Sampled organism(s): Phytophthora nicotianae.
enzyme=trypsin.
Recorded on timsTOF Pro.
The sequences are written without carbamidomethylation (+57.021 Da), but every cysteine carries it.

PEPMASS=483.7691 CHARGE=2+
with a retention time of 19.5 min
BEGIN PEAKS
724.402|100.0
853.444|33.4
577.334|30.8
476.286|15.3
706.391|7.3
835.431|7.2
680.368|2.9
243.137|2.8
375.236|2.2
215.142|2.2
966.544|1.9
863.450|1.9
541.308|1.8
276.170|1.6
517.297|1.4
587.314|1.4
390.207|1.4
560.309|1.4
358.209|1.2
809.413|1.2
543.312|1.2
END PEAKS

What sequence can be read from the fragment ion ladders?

Precursor m/z 483.7691 at 2+ works out to 965.524 Da neutral mass.

Stepping through the y ions from the C-terminus, beginning from water plus a proton (19.018):
y2 276.170: +257.152 = possibly E + K, or R + T (order not shown)
y3 375.236: +99.066 = V
y4 476.286: +101.050 = T
y5 577.334: +101.048 = T
y6 724.402: +147.068 = F
y7 853.444: +129.042 = E
The gap from the last y ion to the whole peptide (MH+) is 113.09, which corresponds to L/I

The b series is read from the N-terminus and starts from a proton (1.007):
b2 243.137: +242.130 = possibly E + L/I, or K + N (order not shown)
b3 390.207: +147.070 = F

Combined: LEFTTV<gap 257.152>. These steps give only the mass of each gap. L stands for leucine or isoleucine, which have the same mass.

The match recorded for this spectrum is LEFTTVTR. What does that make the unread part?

257.152 Da is TR, whose residues add up to 257.149.
Calculated mass 965.518 Da; observed 965.524 Da.

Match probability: 99%
Assignments:
a2	215.14
b2	243.14
y2	276.17
y3-17	358.21
y3	375.24
b3	390.21
y4	476.29
y5-17	560.31
y5	577.33
y6-18	706.39
y6	724.40
y7-18	835.43
y7	853.44